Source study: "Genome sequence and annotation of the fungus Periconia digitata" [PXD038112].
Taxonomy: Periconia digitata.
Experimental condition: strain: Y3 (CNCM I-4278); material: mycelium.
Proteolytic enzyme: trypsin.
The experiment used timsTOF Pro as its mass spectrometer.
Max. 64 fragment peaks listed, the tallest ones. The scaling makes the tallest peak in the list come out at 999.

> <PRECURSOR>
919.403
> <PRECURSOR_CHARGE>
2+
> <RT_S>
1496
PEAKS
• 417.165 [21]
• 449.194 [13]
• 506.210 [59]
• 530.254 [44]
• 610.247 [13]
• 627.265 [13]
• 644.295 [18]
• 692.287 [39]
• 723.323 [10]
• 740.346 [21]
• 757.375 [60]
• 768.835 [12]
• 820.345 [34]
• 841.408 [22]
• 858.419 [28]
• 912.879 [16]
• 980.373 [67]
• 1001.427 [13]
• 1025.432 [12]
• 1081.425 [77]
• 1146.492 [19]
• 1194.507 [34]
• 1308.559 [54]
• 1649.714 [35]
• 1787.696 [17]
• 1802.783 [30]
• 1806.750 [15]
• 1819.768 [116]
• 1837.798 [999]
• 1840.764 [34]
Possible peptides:
* STNNLNLTC[+57.0215]QWGNC[+57.0215]R, 0.99
Modified residues: carbamidomethylation on C9 and carbamidomethylation on C14
Chemical formula: C73H116N26O26S2
Intensity explained: 85%
Cleavages seen: 10 of 14
Fragment assignments: prec 1837.80; y8 1081.43; y7 980.37; b7 757.38; y4 506.21; y10 1308.56; b5 530.25; y5 692.29; y13 1649.71; y9 1194.51; y6 820.35; b8 858.42; b8-NH3 841.41; b7-NH3 740.35; b4 417.17; b6 644.30; b6-NH3 627.27; b9-NH3 1001.43; y3 449.19